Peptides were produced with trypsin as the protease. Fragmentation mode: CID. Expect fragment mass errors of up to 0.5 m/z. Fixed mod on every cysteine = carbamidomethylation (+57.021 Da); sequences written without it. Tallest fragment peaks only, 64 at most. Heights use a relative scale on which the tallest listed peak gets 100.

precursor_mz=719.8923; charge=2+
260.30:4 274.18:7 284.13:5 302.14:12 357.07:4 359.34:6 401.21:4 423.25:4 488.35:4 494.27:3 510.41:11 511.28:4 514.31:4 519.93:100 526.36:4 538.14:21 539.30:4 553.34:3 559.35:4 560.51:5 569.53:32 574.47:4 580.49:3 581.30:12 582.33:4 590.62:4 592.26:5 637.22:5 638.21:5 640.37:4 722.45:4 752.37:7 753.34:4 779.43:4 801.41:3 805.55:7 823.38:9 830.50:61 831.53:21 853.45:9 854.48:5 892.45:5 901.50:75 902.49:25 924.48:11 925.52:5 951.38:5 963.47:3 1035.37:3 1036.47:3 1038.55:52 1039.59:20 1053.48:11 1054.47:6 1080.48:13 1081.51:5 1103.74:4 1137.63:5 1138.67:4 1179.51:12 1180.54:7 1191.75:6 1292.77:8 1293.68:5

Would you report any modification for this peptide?
Negative.

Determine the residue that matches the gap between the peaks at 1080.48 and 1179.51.
The two peaks differ by 99.03; this matches valine (V), residue mass 99.07.

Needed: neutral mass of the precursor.
The m/z less the proton mass (1.00728), all multiplied by 2, is 1437.770 Da.

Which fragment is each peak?
y2 (260.30) | a2 (274.18) | b2-H2O (284.13) | b2 (302.14) | b3 (401.21) | y4 (488.35) | y10^2 (519.93) | b4 (538.14) | b4 13C (539.30) | y5 (559.35) | y11^2 (569.53) | a5 (581.30) | b6 (722.45) | b7 (823.38) | y8 (830.50) | y8 13C (831.53) | y9 (901.50) | y9 13C (902.49) | b9 (951.38) | y10 (1038.55) | y10 13C (1039.59) | b10 (1080.48) | b10 13C (1081.51) | y11 (1137.63) | y11 13C (1138.67) | b11 (1179.51) | b11 13C (1180.54) | b12 (1292.77) | b12 13C (1293.68)

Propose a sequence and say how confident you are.
DWVHALTGAEVLK 99%

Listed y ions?
y2, y4, y5, y8, y9, y10 and y11.

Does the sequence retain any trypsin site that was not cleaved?
No, none.

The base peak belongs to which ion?
It is y10^2 at m/z 519.93: the last 10 residues (HALTGAEVLK), charge 2+.